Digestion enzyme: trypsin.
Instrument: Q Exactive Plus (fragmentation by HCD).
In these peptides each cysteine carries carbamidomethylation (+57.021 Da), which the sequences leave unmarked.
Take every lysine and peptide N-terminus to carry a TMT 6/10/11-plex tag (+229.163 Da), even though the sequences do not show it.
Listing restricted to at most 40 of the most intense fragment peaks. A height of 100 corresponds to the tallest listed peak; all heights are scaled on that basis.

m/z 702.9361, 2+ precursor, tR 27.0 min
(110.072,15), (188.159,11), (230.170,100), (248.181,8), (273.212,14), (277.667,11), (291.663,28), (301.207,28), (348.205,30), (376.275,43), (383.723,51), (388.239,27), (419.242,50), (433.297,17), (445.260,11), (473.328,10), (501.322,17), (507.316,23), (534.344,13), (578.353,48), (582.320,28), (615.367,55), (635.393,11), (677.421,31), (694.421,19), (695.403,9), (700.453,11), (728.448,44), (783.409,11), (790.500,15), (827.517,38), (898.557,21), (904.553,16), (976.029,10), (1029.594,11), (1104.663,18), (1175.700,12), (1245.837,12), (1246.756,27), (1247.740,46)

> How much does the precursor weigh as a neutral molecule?
First m/z − 1.00728, then × 2: 1403.858 Da.

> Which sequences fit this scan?
- ASLNLVAMK [very high, 99%]

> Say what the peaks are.
* 230.170 = tag ion
* 273.212 = a1
* 301.207 = b1
* 376.275 = y1
* 388.239 = b2
* 473.328 = a3
* 501.322 = b3
* 507.316 = y2
* 578.353 = y3
* 615.367 = b4
* 677.421 = y4
* 694.421 = precursor-NH3++
* 700.453 = a5
* 728.448 = b5
* 790.500 = y5
* 827.517 = b6
* 898.557 = b7
* 904.553 = y6
* 1029.594 = b8
* 1104.663 = y8

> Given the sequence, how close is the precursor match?
The calculated m/z equals 702.9361; accordingly, the error equals 0.0 ppm.

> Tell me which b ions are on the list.
b1, b2, b3, b4, b5, b6, b7 and b8.